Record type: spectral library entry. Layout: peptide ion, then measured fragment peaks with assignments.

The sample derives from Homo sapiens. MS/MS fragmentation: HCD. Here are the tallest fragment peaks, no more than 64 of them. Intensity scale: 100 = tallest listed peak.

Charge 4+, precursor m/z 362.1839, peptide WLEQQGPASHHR
[352.685,100.0%] (y6 2+)
[381.196,72.8%] (y7 2+)
[536.273,67.9%] (y4)
[607.309,63.4%] (y5)
[272.177,53.0%] (a2)
[175.120,46.1%] (y1)
[312.180,43.9%] (y2)
[304.159,43.7%] (y5 2+)
[300.172,40.7%] (b2)
[436.712,34.8%] (y8-NH3 2+)
[449.239,33.2%] (y3)
[235.459,31.2%] (y6 3+)
[268.640,27.4%] (y4 2+)
[199.059,25.0%]
[159.092,24.3%] (Imm-W)
[557.275,23.4%] (b4)
[429.216,23.3%] (b3)
[255.151,20.7%]
[291.042,20.0%]
[225.123,19.6%] (y3 2+)
[257.065,19.4%]
[141.103,17.8%] (int(PA-CO))
[411.206,17.6%] (b3-H2O)
[155.082,17.1%] (int(GP))
[127.087,15.8%] (int(GP-CO))
[240.100,15.5%] (int(EQ-H2O))
[110.072,15.0%] (Imm-H)
[283.145,14.9%]
[574.305,14.9%]
[237.030,13.2%]
[169.098,13.2%] (int(PA))
[309.052,13.1%]
[170.061,13.0%]
[295.151,12.3%] (y2-NH3)
[540.250,12.0%] (b4-NH3)
[129.067,11.9%]
[132.081,11.2%]
[446.243,11.0%]
[258.110,10.6%] (int(EQ))
[232.064,10.5%]
[120.082,10.1%]
[394.177,9.7%]
[263.045,8.9%]
[522.241,8.6%]
[129.053,8.5%]
[270.135,8.3%]
[492.229,7.9%]
[130.160,5.2%]
[436.220,5.0%] (y8-H2O 2+)
[130.066,4.8%]
[343.682,4.5%] (y6-H2O 2+)
[149.024,4.5%]
[200.145,4.4%]
[589.299,4.4%] (y5-H2O)
[548.245,4.2%]
[704.363,4.0%] (y6)
[225.102,3.8%] (int(SH))
[243.136,3.7%] (int(LE))
[530.253,3.7%] (int(PASHH))
[372.192,3.6%] (y7-H2O 2+)
[539.266,3.6%] (b4-H2O)
[294.171,3.6%] (y2-H2O)
[279.141,3.5%]
[1456.664,3.5%]
ID confidence: near certain

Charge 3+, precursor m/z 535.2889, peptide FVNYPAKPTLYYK
[120.081,100.0%] (Imm-F)
[219.149,61.9%] (a2)
[784.424,43.6%] (y6)
[129.102,40.9%] (y1-H2O)
[250.119,40.0%] (int(NY-CO))
[136.076,39.9%] (Imm-Y)
[540.808,30.1%] (y9 2+)
[1080.609,30.1%] (y9)
[310.176,15.3%] (y2)
[247.144,14.9%] (b2)
[731.372,14.3%]
[297.192,12.3%] (int(PAK))
[147.113,12.2%] (y1)
[234.145,10.0%]
[214.119,9.8%] (int(VN))
[771.440,8.9%]
[912.521,8.1%] (y7)
[233.092,8.1%]
[473.240,8.1%] (y3)
[130.086,7.8%] (y1-NH3)
[983.555,7.7%] (y8)
[361.187,7.7%] (b3)
[934.500,7.2%]
[622.337,7.2%] (y10 2+)
[679.860,7.0%] (y11 2+ isotope)
[830.440,6.8%]
[679.361,6.5%] (y11 2+)
[169.097,6.4%] (int(PA))
[285.122,6.3%]
[475.255,6.3%] (int(PTLY))
[508.200,5.8%]
[420.224,5.8%]
[299.062,5.6%]
[200.139,5.3%] (int(AK))
[312.191,4.9%] (int(PTL))
[294.181,4.6%] (int(PTL-H2O))
[278.113,4.4%] (int(NY))
[766.412,4.3%] (y6-H2O)
[608.375,4.3%] (int(PAKPTL))
[141.102,4.3%] (int(PA-CO))
[728.894,4.1%] (y12 2+)
[768.433,3.8%]
[456.762,3.7%] (y7 2+)
[447.261,3.7%]
[146.060,3.6%]
[671.353,3.5%]
[586.326,3.4%] (y4)
[341.255,3.3%]
[460.256,3.2%] (int(YPAK))
[181.097,3.2%] (int(PT-H2O))
[332.159,3.2%] (int(YPA))
[687.369,3.1%] (y5)
[242.186,3.0%]
[375.169,3.0%] (int(NYP))
[302.114,2.9%]
[605.216,2.8%]
[256.166,2.8%]
[638.316,2.7%] (int(PTLYY))
[627.332,2.6%]
[199.107,2.6%] (int(PT))
[392.716,2.6%] (y6 2+)
[221.128,2.5%]
[436.113,2.4%]
[274.118,2.3%]
ID confidence: near certain

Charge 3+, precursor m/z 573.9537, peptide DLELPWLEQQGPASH
[201.125,100.0%] (a2)
[229.120,51.9%] (b2)
[468.223,51.3%] (y5)
[358.163,48.0%] (b3)
[284.141,47.3%] (int(PW))
[156.078,33.0%] (y1)
[625.306,26.4%] (y11 2+)
[256.147,23.4%] (int(PW-CO))
[579.257,22.9%] (y6-NH3)
[243.110,22.5%] (y2)
[411.201,21.1%] (y4)
[707.317,19.0%] (y7-NH3)
[397.226,18.9%] (int(LPW))
[966.470,18.3%] (y9)
[853.386,16.8%] (y8)
[526.270,14.5%] (int(ELPW))
[240.099,11.3%] (int(EQ-H2O))
[243.136,8.8%] (int(LE))
[110.072,8.4%] (Imm-H)
[596.283,8.1%] (y6)
[225.100,8.0%] (y2-H2O)
[471.249,8.0%] (b4)
[215.141,7.8%] (int(LE-CO))
[159.093,7.8%] (Imm-W)
[578.273,7.7%] (y6-H2O)
[754.381,7.4%] (b6)
[125.072,7.2%]
[835.377,7.1%] (y8-H2O)
[616.796,6.5%] (y11-NH3 2+)
[706.332,6.2%] (y7-H2O)
[724.343,6.2%] (y7)
[654.330,5.8%] (int(PWLEQ))
[314.148,5.4%] (y3)
[818.348,5.3%]
[353.669,5.2%] (y7-H2O 2+)
[450.213,5.0%] (y5-H2O)
[1152.553,4.9%] (y10)
[130.066,4.8%]
[782.390,4.6%] (int(PWLEQQ))
[129.067,4.5%]
[183.114,4.4%]
[512.254,4.2%]
[949.447,4.2%] (y9-NH3)
[568.305,4.1%] (b5)
[272.177,3.8%]
[206.105,3.6%] (y4 2+)
[480.264,3.6%]
[508.260,3.6%]
[867.466,3.4%] (b7)
[340.153,3.3%] (b3-H2O)
[330.168,3.2%] (a3)
[141.103,3.1%]
[639.355,3.1%]
[682.349,2.9%]
[498.275,2.9%]
[616.302,2.7%] (y11-H2O 2+)
[369.230,2.7%]
[689.305,2.6%]
[258.109,2.6%] (int(EQ))
[612.302,2.6%]
[313.153,2.6%] (int(GPAS))
[301.169,2.6%]
[543.300,2.4%]
[641.296,2.4%]
ID confidence: near certain